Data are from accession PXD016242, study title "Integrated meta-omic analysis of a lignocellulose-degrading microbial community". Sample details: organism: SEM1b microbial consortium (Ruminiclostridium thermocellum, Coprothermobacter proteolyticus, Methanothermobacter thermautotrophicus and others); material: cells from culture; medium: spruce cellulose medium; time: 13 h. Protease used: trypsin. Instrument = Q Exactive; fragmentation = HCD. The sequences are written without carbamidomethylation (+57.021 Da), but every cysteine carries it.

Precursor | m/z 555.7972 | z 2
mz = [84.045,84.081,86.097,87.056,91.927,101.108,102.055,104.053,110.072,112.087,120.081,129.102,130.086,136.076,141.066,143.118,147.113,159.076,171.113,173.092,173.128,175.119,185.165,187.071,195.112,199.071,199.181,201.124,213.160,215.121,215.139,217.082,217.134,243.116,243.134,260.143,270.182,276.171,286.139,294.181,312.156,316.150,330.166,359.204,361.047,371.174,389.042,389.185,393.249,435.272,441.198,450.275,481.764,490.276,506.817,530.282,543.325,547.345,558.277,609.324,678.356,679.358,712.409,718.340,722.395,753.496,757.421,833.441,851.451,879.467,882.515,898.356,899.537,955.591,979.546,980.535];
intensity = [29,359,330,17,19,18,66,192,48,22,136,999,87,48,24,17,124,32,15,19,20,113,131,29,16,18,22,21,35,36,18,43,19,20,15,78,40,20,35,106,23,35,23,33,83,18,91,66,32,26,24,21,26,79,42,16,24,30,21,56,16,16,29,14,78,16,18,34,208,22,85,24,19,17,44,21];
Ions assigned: y1 = 147.113, y2 = 294.181, y3 = 393.249, y5 = 609.324, y7 = 851.451, y8 = 979.546, y8^2 = 490.276, b2 = 260.143, b3 = 389.185, b6 = 718.340, y1-H2O = 129.102, y1-NH3 = 130.086, y2-H2O = 276.171, y7-H2O = 833.441, y8-NH3^2 = 481.764, b2-NH3 = 243.116, b3-H2O = 371.174, internal ELS-H2O = 312.156, internal SEV = 316.150, internal ELS = 330.166, imm(E-H2O) = 84.045, imm(K-NH3) = 84.081, imm(L/I) = 86.097, imm(K) = 101.108, imm(E) = 102.055, imm(M) = 104.053, imm(F) = 120.081
Peptide call: MKELSEVFK [99%]
Formula: C50H83N11O15S
Calculated mass: 1109.5791 Da
Precursor error: +0.7 ppm
Intensity explained: 66%
Species: Acetivibrio thermocellus
Residues whose order the peaks leave open: S5-E6